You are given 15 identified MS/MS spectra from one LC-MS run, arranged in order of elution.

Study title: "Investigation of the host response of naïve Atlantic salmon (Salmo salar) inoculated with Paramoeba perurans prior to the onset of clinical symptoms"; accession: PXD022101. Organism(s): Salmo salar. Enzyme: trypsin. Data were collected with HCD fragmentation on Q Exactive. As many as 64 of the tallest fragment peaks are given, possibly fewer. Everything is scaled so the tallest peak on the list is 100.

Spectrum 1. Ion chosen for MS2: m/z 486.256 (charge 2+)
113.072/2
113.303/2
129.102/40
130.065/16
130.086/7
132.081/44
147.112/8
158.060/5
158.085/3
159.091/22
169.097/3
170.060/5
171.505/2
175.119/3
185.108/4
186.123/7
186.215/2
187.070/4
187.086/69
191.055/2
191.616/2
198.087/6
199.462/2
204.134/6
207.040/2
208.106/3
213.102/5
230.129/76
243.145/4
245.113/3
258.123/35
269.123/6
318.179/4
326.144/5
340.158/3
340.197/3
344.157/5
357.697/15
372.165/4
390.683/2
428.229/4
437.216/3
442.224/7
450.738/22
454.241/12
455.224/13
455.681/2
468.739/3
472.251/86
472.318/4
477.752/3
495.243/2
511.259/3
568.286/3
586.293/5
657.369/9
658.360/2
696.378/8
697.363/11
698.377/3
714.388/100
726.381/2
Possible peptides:
- AWGGKPGNGK (0.99)
Mods: none
Chemical formula: C43H66N14O12
Fragment assignments: {"y8": 714.388, "y5": 472.251, "a2": 230.129, "y1-18": 129.102, "b2": 258.123, "y9^2+": 450.738, "W immonium": 159.091, "y8^2+": 357.697, "y5-17": 455.224, "y8-17": 697.363, "y7": 657.369, "y1": 147.112, "y9-17^2+": 442.224, "y1-17": 130.086, "y2-18": 186.123, "y2": 204.134, "internal PGN": 269.123, "internal PGNG": 326.144, "internal GGK": 243.145, "b4": 372.165, "y3": 318.179, "internal GGKP": 340.197}

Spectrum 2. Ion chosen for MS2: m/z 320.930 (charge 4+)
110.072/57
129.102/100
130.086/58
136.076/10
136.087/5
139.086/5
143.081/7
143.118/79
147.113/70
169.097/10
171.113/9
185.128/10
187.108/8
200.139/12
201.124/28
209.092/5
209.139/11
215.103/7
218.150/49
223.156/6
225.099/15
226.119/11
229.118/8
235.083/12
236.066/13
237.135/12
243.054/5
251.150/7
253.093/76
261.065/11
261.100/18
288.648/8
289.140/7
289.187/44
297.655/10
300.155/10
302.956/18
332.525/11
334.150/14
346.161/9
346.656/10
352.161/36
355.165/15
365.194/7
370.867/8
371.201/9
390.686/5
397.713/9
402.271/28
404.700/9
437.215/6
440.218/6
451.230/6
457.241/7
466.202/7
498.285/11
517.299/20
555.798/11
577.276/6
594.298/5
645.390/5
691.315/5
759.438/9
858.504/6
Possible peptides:
- AVDHVNKDIAAK (0.99)
Mods: none
Chemical formula: C55H93N17O18
Fragment assignments: {"y1-18": 129.102, "a2": 143.118, "internal DH": 253.093, "y1": 147.113, "y1-17": 130.086, "H immonium": 110.072, "y2": 218.150, "y3": 289.187, "internal VDH": 352.161, "y4": 402.271, "y2-17": 201.124, "y5": 517.299, "internal DH-28": 225.099, "internal HV": 237.135, "y2-18": 200.139, "internal HV-28": 209.139, "y10^2+": 555.798, "y9^3+": 332.525, "y9^2+": 498.285, "internal IA": 185.128, "internal DIA": 300.155, "b2": 171.113, "y7": 759.438, "y10^3+ M+1": 371.201, "internal DI": 229.118, "internal VD-28": 187.108, "y10^3+": 370.867, "internal VNKD": 457.241, "internal DHVN": 466.202, "internal AA": 143.081, "internal VD": 215.103, "internal VDHV": 451.230, "b8^2+": 440.218, "y8": 858.504, "y6": 645.390}

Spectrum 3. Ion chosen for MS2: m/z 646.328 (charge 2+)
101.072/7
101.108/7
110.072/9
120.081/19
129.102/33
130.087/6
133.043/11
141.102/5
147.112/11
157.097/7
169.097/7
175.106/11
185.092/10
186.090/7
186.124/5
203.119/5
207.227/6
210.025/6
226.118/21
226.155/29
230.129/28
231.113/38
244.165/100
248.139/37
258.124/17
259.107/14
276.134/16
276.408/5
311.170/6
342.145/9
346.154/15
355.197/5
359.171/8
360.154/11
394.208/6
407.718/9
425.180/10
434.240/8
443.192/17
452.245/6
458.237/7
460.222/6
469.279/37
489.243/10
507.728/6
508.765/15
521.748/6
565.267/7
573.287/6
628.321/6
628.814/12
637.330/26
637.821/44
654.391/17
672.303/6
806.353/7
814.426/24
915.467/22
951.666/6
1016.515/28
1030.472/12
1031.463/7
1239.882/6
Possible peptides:
- QFTTC[+57.0215]GKPQPK (0.99)
Mods: carbamidomethylation on C5
Chemical formula: C56H90N16O17S
Fragment assignments: {"y2": 244.165, "prec-17^2+": 637.821, "y4": 469.279, "a2": 248.139, "y1-18": 129.102, "y2-18": 226.155, "y9": 1016.515, "prec-18^2+": 637.330, "y7": 814.426, "y8": 915.467, "internal PQ": 226.118, "F immonium": 120.081, "y6": 654.391, "b2-18": 258.124, "b2": 276.134, "y9^2+": 508.765, "internal C[+57.0215]GK": 346.154, "b2-17": 259.107, "b9-18": 1030.472, "y1": 147.112, "C(cam) immonium": 133.043, "b3-17": 360.154, "y7^2+": 407.718, "b3-18": 359.171, "K immonium": 101.108, "a1": 101.072, "y8^2+": 458.237, "b9-17": 1031.463, "b7-17": 806.353, "y4-17": 452.245, "b4-18": 460.222, "y1-17": 130.087, "y10-18^2+": 573.287, "y3-17": 355.197, "internal GK": 186.124}

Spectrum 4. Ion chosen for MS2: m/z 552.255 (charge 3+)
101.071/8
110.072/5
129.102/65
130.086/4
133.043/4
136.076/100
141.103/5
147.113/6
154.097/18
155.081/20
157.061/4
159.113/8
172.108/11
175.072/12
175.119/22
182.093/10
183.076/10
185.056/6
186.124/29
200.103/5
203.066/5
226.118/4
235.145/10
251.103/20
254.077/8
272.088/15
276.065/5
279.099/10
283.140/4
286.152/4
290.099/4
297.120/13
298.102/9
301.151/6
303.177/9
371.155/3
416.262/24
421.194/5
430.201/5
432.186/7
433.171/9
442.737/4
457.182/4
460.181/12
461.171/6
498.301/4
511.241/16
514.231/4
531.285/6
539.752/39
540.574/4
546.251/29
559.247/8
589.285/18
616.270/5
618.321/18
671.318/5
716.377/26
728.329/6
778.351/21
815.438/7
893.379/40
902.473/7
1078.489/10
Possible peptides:
- QADYVGKDC[+57.0215]SDIQR (0.99)
Mods: carbamidomethylation on C9
Chemical formula: C67H107N21O26S
Fragment assignments: {"Y immonium": 136.076, "y7": 893.379, "y9^2+": 539.752, "internal GK": 186.124, "prec-18^3+": 546.251, "y3": 416.262, "y1": 175.119, "y6": 778.351, "internal DY-28": 251.103, "y10^2+": 589.285, "y5": 618.321, "y8^2+": 511.241, "b3-18": 297.120, "b4-18": 460.181, "a2": 172.108, "b2-17": 183.076, "y9": 1078.489, "internal DY": 279.099, "b2-18": 182.093, "b3-17": 298.102, "y2": 303.177, "a1": 101.071, "b5-18": 559.247, "y5-17^2+": 301.151, "y4": 531.285, "y12^2+": 728.329, "b4-17": 461.171, "b6-18": 616.270, "b2": 200.103, "b8-18^2+": 430.201, "internal DC[+57.0215]": 276.065, "C(cam) immonium": 133.043, "y2-17": 286.152}
Further peaks fit a co-eluting peptide: DSSVSMTHLK (2+), giving y1 147.113, b2 203.066, b3 290.099, y4 498.301, y6 716.377, y7 815.438, y8 902.473

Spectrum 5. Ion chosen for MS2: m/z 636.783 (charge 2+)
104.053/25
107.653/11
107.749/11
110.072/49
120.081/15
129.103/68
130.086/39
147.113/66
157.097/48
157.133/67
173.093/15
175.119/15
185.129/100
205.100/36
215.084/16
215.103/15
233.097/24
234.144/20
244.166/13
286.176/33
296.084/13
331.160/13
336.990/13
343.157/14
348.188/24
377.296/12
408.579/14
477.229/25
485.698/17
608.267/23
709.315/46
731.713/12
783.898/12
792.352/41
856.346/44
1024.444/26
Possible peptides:
- IATMM[+15.9949]TMENSK (0.95)
Mods: oxidation on M5
Chemical formula: C50H89N13O19S3
Fragment assignments: {"b2": 185.129, "y1-18": 129.103, "a2": 157.133, "y1": 147.113, "y6": 709.315, "y7": 856.346, "y7-64": 792.352, "y1-17": 130.086, "internal TM-28": 205.100, "b3": 286.176, "y9-64": 1024.444, "y4": 477.229, "M immonium": 104.053, "internal TM": 233.097, "y3": 348.188, "y5": 608.267, "y2": 234.144, "internal TM-18": 215.084, "internal AT": 173.093, "y3-17": 331.160}

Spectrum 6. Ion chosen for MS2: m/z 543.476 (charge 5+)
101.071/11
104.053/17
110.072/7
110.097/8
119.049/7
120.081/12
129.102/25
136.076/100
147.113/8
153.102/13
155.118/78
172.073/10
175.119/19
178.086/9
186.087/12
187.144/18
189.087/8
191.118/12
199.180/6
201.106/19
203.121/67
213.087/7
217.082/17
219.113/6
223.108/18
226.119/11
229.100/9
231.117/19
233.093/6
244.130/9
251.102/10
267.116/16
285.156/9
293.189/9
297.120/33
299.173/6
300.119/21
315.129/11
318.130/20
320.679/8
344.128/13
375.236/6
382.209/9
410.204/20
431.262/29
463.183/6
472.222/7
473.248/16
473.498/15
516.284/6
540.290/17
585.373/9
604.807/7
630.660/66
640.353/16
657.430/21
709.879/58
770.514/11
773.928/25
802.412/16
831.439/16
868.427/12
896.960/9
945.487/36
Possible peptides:
- VMYSETIPMDKPIEARPDSHIQR (0.90)
Mods: none
Chemical formula: C117H189N33O37S2
Fragment assignments: {"Y immonium": 136.076, "a2": 203.121, "y16^3+": 630.660, "y12^2+": 709.879, "y16^2+": 945.487, "y13^2+": 773.928, "internal PDS": 300.119, "internal SET": 318.130, "y1": 175.119, "b2": 231.117, "internal PM-28": 201.106, "internal YS-28": 223.108, "y9^2+": 540.290, "internal SE": 217.082, "M immonium": 104.053, "y14^2+": 831.439, "y5": 640.353, "internal PMD": 344.128, "Q immonium": 101.071, "internal YS": 251.102, "y15^2+": 896.960, "internal DK": 244.130, "internal PM": 229.100, "internal SE-28": 189.087, "y5^2+": 320.679, "internal PD": 213.087, "internal PMDK": 472.222, "y10^2+": 604.807, "H immonium": 110.072, "internal YS-18": 233.093, "y13^3+": 516.284}

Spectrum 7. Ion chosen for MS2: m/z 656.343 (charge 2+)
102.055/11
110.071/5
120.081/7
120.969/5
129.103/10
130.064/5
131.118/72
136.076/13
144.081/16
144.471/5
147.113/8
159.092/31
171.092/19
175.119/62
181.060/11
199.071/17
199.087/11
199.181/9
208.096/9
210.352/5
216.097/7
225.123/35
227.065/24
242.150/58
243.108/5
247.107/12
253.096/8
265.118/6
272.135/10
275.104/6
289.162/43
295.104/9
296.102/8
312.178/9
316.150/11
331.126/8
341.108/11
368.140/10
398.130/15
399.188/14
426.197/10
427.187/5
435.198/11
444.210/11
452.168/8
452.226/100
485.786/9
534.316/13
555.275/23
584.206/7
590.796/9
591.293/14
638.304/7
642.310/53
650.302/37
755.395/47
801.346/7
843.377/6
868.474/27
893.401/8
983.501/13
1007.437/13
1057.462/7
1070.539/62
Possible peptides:
- LQSDIISGWHR (0.99)
Mods: none
Chemical formula: C58H90N18O17
Fragment assignments: {"y9": 1070.539, "y1": 175.119, "b2": 242.150, "y5": 642.310, "y6": 755.395, "b2-17": 225.123, "W immonium": 159.092, "y7": 868.474, "y4": 555.275, "y10-17^2+": 591.293, "y8": 983.501, "b4": 444.210, "internal SDI": 316.150, "b4-18": 426.197, "y10-18^2+": 590.796, "y2": 312.178, "internal QSD": 331.126, "internal QS": 216.097, "b4-17": 427.187, "H immonium": 110.071}

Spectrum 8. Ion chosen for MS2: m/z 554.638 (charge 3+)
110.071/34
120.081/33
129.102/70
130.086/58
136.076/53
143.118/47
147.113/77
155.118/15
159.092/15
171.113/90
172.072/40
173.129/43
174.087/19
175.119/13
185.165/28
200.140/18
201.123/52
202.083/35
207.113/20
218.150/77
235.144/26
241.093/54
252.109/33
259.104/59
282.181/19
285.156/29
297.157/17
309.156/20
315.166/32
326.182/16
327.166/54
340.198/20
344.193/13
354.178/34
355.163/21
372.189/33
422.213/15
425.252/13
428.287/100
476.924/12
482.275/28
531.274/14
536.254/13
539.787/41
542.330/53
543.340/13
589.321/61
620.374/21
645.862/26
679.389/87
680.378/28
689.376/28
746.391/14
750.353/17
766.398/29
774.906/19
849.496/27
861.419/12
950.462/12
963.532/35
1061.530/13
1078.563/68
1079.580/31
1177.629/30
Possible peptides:
- IGNSLVDNGIHNPLAK (0.99)
Mods: none
Chemical formula: C72H120N22O23
Fragment assignments: {"y4": 428.287, "b2": 171.113, "y6": 679.389, "y1": 147.113, "y2": 218.150, "y1-18": 129.102, "y10": 1078.563, "y11^2+": 589.321, "internal GNS": 259.104, "y1-17": 130.086, "internal GNS-18": 241.093, "y5": 542.330, "y2-17": 201.123, "a2": 143.118, "y10^2+": 539.787, "internal GN": 172.072, "internal NS": 202.083, "y9": 963.532, "b4-18": 354.178, "H immonium": 110.071, "internal HN": 252.109, "b4": 372.189, "internal NSL": 315.166, "y11": 1177.629, "y15-17^2+": 766.398, "b3": 285.156, "y13^2+": 689.376, "y9^2+": 482.275, "y13-18^2+": 680.378, "y8": 849.496, "y12^2+": 645.862, "b4-17": 355.163, "y6^2+": 340.198, "y15^2+": 774.906, "internal PLA": 282.181, "internal NS-28": 174.087, "y2-18": 200.140, "internal NSL-18": 297.157, "internal NGIH": 422.213, "y10-17^2+": 531.274, "y14^2+": 746.391, "y8^2+": 425.252, "a4": 344.193, "y10-17": 1061.530}

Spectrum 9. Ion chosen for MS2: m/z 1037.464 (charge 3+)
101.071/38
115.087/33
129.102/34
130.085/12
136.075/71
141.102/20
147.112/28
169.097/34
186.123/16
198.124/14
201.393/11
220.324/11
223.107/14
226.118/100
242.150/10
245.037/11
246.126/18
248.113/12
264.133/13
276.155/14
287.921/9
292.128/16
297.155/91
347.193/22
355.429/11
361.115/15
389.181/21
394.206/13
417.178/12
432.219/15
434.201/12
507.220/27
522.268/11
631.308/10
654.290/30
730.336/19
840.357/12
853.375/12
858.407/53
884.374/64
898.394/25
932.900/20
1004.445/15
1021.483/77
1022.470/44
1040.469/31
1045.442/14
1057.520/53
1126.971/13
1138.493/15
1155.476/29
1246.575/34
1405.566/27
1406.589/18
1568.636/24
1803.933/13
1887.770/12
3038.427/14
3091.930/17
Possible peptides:
- KQAEC[+57.0215]LQYPQPAQYSYDGVTEFC[+57.0215]AEK (0.90)
Mods: carbamidomethylation on C5 and carbamidomethylation on C23
Chemical formula: C136H200N34O46S2
Fragment assignments: {"internal PQ": 226.118, "internal QPA": 297.155, "b8": 1021.483, "Y immonium": 136.075, "y7": 884.374, "b7": 858.407, "y9-18": 1022.470, "Q immonium": 101.071, "y1-18": 129.102, "b10": 1246.575, "internal PA": 169.097, "y9": 1040.469, "y5": 654.290, "y10": 1155.476, "y1": 147.112, "y12": 1405.566, "y4": 507.220, "y13": 1568.636, "y3": 347.193, "internal QYP": 389.181, "internal PA-28": 141.102, "y16^2+": 932.900, "b6": 730.336, "internal QY": 292.128, "y10-17": 1138.493, "internal AEC[+57.0215]": 361.115, "b8-17": 1004.445, "internal PQ-28": 198.124, "y2": 276.155, "y18^2+": 1045.442, "internal PQPA": 394.206, "y19^2+": 1126.971, "internal QY-28": 264.133, "y14-17^2+": 840.357, "y1-17": 130.085, "internal LQ": 242.150}

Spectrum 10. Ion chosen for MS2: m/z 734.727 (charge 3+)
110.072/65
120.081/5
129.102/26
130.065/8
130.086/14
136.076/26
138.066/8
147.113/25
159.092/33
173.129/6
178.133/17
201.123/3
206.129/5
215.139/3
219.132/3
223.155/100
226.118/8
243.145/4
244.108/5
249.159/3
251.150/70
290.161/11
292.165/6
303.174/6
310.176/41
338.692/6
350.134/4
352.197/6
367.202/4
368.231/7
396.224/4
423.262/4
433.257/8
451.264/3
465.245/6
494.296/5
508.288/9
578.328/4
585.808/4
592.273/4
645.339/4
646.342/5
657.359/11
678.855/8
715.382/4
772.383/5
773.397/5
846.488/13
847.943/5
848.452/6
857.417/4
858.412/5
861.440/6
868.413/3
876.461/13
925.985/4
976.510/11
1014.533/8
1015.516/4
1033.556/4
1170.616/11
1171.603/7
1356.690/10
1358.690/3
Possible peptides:
- HITVGPAGIWGVNKDYAIYK (0.99)
Mods: none
Chemical formula: C104H156N26O27
Fragment assignments: {"a2": 223.155, "b2": 251.150, "H immonium": 110.072, "y2": 310.176, "W immonium": 159.092, "y1-18": 129.102, "Y immonium": 136.076, "y1": 147.113, "y1-17": 130.086, "b9": 846.488, "y16^2+": 876.461, "y10": 1170.616, "y18^2+": 976.510, "y5": 657.359, "y11": 1356.690, "b5": 508.288, "b4-18": 433.257, "y8": 1014.533, "internal GPA": 226.118, "y11^2+": 678.855, "b3": 352.197, "y15^2+ M+1": 848.452, "b6^2+": 303.174, "y2-18": 292.165, "internal TV-28": 173.129, "b7^2+": 338.692, "internal WG": 244.108, "y15^2+": 847.943, "y6": 772.383, "y4": 494.296, "y3": 423.262, "internal DYA": 350.134, "y10^2+": 585.808, "b8-18": 715.382, "internal NK": 243.145, "b8^2+": 367.202, "y17^2+": 925.985, "internal TV": 201.123, "b4": 451.264, "internal IT": 215.139}

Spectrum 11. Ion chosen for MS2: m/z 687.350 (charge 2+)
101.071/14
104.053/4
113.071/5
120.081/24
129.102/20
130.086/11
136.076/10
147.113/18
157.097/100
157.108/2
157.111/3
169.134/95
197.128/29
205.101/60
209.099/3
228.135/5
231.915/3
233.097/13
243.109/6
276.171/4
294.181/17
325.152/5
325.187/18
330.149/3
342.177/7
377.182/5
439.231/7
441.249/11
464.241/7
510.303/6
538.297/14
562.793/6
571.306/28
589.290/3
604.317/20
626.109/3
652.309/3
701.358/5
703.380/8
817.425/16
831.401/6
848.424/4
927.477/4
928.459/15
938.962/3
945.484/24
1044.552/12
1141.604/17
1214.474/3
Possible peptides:
- TMPVQNVYFFK (0.99)
Mods: none
Chemical formula: C66H96N14O16S
Fragment assignments: {"internal PV-28": 169.134, "a2": 205.101, "internal PV": 197.128, "y9^2+": 571.306, "F immonium": 120.081, "y7": 945.484, "y4": 604.317, "y1-18": 129.102, "y1": 147.113, "internal PVQ": 325.187, "y9": 1141.604, "y2": 294.181, "y6": 817.425, "y7-17": 928.459, "internal PVQNV": 538.297, "Q immonium": 101.071, "b2": 233.097, "y8": 1044.552, "y1-17": 130.086, "y3": 441.249, "Y immonium": 136.076, "y5": 703.380, "internal VQN": 342.177, "internal PVQN": 439.231, "internal QN": 243.109, "y9-17^2+": 562.793, "internal VQ": 228.135, "internal NVY": 377.182, "internal PVQNVY": 701.358, "y2-18": 276.171, "M immonium": 104.053, "b3": 330.149}

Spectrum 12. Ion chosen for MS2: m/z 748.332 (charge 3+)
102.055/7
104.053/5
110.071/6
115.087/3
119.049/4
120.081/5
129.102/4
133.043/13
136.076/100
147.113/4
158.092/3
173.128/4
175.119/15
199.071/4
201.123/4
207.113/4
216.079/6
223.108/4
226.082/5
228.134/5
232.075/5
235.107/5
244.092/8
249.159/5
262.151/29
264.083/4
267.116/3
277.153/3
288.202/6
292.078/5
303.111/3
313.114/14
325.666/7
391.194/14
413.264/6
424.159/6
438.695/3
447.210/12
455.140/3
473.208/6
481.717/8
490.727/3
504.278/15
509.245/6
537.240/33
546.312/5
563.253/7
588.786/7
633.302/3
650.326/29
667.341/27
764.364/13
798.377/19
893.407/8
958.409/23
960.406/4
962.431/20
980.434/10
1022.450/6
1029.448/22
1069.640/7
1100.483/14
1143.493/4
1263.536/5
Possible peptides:
- HGDNILNESYAAC[+57.0215]MYLESR (0.99)
Mods: carbamidomethylation on C13
Chemical formula: C94H143N27O33S2
Fragment assignments: {"Y immonium": 136.076, "b5": 537.240, "b6": 650.326, "y2": 262.151, "y5": 667.341, "y7": 958.409, "y8": 1029.448, "b9-18": 962.431, "y6": 798.377, "y4": 504.278, "y1": 175.119, "y9": 1100.483, "y3": 391.194, "b7": 764.364, "C(cam) immonium": 133.043, "b8^2+": 447.210, "b9": 980.434, "internal NE": 244.092, "b8": 893.407, "b9-18^2+": 481.717, "b10-18^2+": 563.253, "b6^2+": 325.666, "E immonium": 102.055, "b4": 424.159, "a5": 509.245, "H immonium": 110.071, "internal C[+57.0215]M": 292.078, "internal AC[+57.0215]": 232.075, "internal NE-18": 226.082, "M immonium": 104.053, "internal YA": 235.107, "internal YL-28": 249.159, "internal NI": 228.134, "y10": 1263.536, "internal YA-28": 207.113, "b10": 1143.493, "internal C[+57.0215]M-28": 264.083, "internal C[+57.0215]MY": 455.140, "y1-17": 158.092, "b6-17": 633.302, "internal AAC[+57.0215]": 303.111, "b9^2+": 490.727, "internal YL": 277.153, "b8-17^2+": 438.695}

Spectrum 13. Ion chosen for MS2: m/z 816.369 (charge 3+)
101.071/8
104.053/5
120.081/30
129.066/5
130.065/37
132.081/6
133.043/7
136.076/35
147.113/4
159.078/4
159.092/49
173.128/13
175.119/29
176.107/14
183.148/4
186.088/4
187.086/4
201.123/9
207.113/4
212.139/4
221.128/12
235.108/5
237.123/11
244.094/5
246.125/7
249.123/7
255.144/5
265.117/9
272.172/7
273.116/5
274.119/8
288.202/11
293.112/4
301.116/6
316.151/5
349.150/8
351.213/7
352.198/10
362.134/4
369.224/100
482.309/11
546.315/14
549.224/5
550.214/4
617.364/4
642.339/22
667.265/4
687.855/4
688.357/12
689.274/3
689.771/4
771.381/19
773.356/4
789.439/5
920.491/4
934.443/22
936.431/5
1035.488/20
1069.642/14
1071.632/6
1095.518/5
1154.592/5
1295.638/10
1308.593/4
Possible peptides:
- FTGDEIQYGQSWTYEC[+57.0215]LPPR (0.99)
Mods: carbamidomethylation on C16
Chemical formula: C110H155N27O35S
Fragment assignments: {"y3": 369.224, "W immonium": 159.092, "Y immonium": 136.076, "F immonium": 120.081, "y1": 175.119, "y7": 934.443, "y5": 642.339, "y8": 1035.488, "y6": 771.381, "a2": 221.128, "y4": 482.309, "internal TY-28": 237.123, "y3-17": 352.198, "internal TY": 265.117, "Q immonium": 101.071, "internal SW": 274.119, "internal QYG": 349.150, "y2": 272.172, "internal SW-28": 246.125, "y3-18": 351.213, "b2": 249.123, "C(cam) immonium": 133.043, "y2-17": 255.144, "internal GQ": 186.088, "y10": 1308.593, "internal TG": 159.078, "internal YE": 293.112, "b5": 550.214}

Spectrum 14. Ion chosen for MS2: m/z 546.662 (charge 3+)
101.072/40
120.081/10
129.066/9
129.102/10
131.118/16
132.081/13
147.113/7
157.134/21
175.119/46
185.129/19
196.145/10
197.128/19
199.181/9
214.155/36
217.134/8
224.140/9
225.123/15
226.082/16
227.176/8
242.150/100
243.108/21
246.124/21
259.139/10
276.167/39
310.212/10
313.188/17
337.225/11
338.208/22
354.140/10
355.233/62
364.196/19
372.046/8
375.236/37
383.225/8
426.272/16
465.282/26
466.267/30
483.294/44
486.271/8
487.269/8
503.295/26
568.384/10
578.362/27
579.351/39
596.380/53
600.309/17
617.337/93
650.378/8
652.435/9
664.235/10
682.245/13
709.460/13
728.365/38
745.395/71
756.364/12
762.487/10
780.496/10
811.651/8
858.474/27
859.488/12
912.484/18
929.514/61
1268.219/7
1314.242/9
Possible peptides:
- QILQIIALQNQVTR (0.99)
Mods: none
Chemical formula: C72H128N22O21
Fragment assignments: {"b2": 242.150, "y5": 617.337, "y6": 745.395, "b3": 355.233, "y8": 929.514, "b5": 596.380, "y1": 175.119, "b4": 483.294, "a1": 101.072, "y2": 276.167, "b5-17": 579.351, "y6-17": 728.365, "y3": 375.236, "a2": 214.155, "b4-17": 466.267, "b5-18": 578.362, "y7": 858.474, "y4": 503.295, "b4-18": 465.282, "b3-17": 338.208, "internal QN": 243.108, "internal IA-28": 157.134, "y6-18^2+": 364.196, "internal IA": 185.129, "y8-17": 912.484, "internal ALQ": 313.188, "y5-17": 600.309, "internal QIIA": 426.272, "b2-17": 225.123, "b6": 709.460, "b3-18": 337.225, "a5": 568.384, "b7-18": 762.487, "b7": 780.496, "y2-17": 259.139, "b2-18": 224.140, "internal IL-28": 199.181, "y4-17": 486.271, "internal IL": 227.176}

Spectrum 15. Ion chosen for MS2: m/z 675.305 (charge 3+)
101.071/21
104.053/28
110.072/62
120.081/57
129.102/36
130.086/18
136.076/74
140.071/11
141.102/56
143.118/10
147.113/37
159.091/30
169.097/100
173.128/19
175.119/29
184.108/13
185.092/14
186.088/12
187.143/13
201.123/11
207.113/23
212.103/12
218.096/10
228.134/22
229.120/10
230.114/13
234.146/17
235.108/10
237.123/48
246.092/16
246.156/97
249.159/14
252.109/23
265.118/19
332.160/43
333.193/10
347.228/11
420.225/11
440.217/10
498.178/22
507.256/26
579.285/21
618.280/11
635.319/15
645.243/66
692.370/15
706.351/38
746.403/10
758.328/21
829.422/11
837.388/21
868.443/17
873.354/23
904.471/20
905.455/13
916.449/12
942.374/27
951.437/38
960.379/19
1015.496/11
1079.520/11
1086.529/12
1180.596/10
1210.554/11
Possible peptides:
- HNMDFIDSINMAQSSWK (0.99)
Mods: none
Chemical formula: C87H130N24O28S2
Fragment assignments: {"b5": 645.243, "H immonium": 110.072, "F immonium": 120.081, "y6": 706.351, "y8": 951.437, "y1": 147.113, "y1-18": 129.102, "W immonium": 159.091, "M immonium": 104.053, "b8-18": 942.374, "y4": 507.256, "b2": 252.109, "b7": 873.354, "b4": 498.178, "y7": 837.388, "b6": 758.328, "Q immonium": 101.071, "b8": 960.379, "y1-17": 130.086, "y5": 635.319, "y5-17": 618.280, "y3": 420.225, "y2": 333.193}